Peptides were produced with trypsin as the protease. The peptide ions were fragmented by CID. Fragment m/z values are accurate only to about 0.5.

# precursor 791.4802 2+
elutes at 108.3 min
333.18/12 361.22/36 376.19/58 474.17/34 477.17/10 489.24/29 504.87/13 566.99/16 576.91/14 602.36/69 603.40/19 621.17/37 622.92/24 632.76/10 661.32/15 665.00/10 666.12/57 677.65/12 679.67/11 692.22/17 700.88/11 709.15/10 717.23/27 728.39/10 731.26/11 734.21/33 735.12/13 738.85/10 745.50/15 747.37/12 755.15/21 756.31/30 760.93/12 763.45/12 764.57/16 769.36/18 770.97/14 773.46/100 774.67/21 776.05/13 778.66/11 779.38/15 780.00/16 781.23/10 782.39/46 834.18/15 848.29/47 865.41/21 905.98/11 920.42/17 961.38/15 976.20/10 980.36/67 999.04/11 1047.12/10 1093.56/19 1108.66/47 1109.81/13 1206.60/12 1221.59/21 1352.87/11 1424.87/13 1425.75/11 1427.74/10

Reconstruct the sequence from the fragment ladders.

A precursor at m/z 791.4802 with charge 2+ means a neutral mass of 1580.946 Da.

y series read C-terminus first; origin at water plus a proton (19.018):
y1 376.19: +357.17 = K(+229.16)
y2 489.24: +113.05 = L/I
y3 602.36: +113.12 = L/I
y4 717.23: +114.87 = D
y5 848.29: +131.06 = M
y6 961.38: +113.09 = L/I
y7 1108.66: +147.28 = F
y8 1221.59: +112.93 = L/I
Last y -> MH+ (whole peptide): 360.36 = M with the terminal +229.16

For the b series, read from the N-terminus and start from a proton (1.007):
b1 361.22: +360.21 = M with the terminal +229.16
b2 474.17: +112.95 = L/I
b3 621.17: +147.00 = F
b4 734.21: +113.04 = L/I
b5 865.41: +131.20 = M
b6 980.36: +114.95 = D
b7 1093.56: +113.20 = L/I
b8 1206.60: +113.04 = L/I
Step from the last b ion to MH+ less water: 357.34 = K(+229.16)

Peptide match [TMT6plex]-MIFLMDLLK[TMT6plex]; calc. mass 1580.944 Da. These steps cannot tell L from I.

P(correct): 99%
Interpreted peaks: {"a1": 333.18, "b1": 361.22, "y1": 376.19, "b2": 474.17, "y2": 489.24, "y3": 602.36, "y3 isotope": 603.40, "b3": 621.17, "y4": 717.23, "b4": 734.21, "b4 isotope": 735.12, "precursor-H2O++": 782.39, "y5": 848.29, "b5": 865.41, "y6": 961.38, "b6": 980.36, "b7": 1093.56, "y7": 1108.66, "y7 isotope": 1109.81, "b8": 1206.60, "y8": 1221.59}